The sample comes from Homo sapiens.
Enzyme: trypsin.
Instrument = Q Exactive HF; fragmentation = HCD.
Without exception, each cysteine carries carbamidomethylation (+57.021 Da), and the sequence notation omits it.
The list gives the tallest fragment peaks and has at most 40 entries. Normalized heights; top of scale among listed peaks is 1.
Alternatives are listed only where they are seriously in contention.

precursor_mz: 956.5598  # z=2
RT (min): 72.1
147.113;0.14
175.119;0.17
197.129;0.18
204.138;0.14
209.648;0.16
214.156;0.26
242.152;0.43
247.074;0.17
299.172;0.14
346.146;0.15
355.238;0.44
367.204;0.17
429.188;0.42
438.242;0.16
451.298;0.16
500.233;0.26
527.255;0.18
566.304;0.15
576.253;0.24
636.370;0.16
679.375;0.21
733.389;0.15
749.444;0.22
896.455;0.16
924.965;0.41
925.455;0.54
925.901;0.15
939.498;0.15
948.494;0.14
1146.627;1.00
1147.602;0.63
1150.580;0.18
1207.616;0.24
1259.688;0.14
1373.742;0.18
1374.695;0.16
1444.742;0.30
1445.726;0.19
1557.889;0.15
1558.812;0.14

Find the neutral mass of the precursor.
Computed: 1911.105 Da. Method: (m/z − 1.00728) × 2.

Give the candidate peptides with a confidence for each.
QLLLANLPQELLQAYGK (high)

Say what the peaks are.
147.11: y1, 204.14: y2, 367.20: y3, 438.24: y4, 566.30: y5, 679.38: y6, 1146.63: y10, 1259.69: y11, 1373.74: y12, 1557.89: y14, 242.15: b2, 355.24: b3, 451.30: b4-NH3, 636.37: b6-NH3, 749.44: b7-NH3, 214.16: a2, 299.17: int LAN

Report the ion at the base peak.
What appears at m/z 1146.627 is y10, namely the last 10 residues (PQELLQAYGK), charge 1+.

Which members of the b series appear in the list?
b2 and b3.

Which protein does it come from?
11-beta-hydroxysteroid dehydrogenase type 2 (HSD11B2, P80365), residues 281 to 297.

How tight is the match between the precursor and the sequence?
Taking 956.5488 as the calculated m/z, the error equals +11.6 ppm.